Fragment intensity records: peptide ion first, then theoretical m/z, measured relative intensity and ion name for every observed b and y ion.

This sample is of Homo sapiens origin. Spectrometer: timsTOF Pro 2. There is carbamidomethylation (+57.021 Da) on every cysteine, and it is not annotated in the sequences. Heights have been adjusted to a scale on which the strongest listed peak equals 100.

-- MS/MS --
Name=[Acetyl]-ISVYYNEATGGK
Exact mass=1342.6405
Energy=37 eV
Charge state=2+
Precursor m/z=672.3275
# mass/charge;I(rel);label
261.156;31.71;y3
362.203;27.51;y4
433.241;52.98;y5
562.283;41.46;y6
676.326;100.00;y7
839.389;40.06;y8
982.452;16.03;b8
1002.453;23.69;y9
1101.521;17.08;y10
1140.521;10.80;b10
1197.542;14.28;b11

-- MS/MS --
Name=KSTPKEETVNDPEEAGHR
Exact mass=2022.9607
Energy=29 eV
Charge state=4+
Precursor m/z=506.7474
# mass/charge;I(rel);label
312.178;54.83;y2
369.199;39.77;y3
398.191;62.06;y7++
414.235;75.93;b4
440.236;84.33;y4
500.769;100.00;b9++
542.330;29.52;b5
557.791;45.19;b10++
562.260;59.62;y10++
569.279;39.16;y5
615.304;79.54;b11++
698.322;43.97;y6
728.352;34.94;b13++
795.374;27.10;y7
800.415;36.13;b7
901.463;60.25;b8
1000.531;19.89;b9
1024.444;15.06;y9
1114.574;13.85;b10
1123.513;32.52;y10
1229.601;47.00;b11

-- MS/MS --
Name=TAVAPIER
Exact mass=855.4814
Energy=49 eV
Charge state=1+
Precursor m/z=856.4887
# mass/charge;I(rel);label
304.162;100.00;y2
440.250;72.61;b5
514.298;60.25;y4
553.334;75.34;b6
585.336;82.18;y5
682.377;32.89;b7
755.441;65.77;y7

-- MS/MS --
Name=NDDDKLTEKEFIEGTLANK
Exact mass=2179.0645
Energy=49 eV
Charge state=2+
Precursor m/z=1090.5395
# mass/charge;I(rel);label
546.325;100.00;y5
588.226;50.93;b5
701.310;59.42;b6
732.389;57.57;y7
931.400;49.05;b8
1059.495;43.41;b9
1335.606;41.50;b11
1592.853;20.75;y14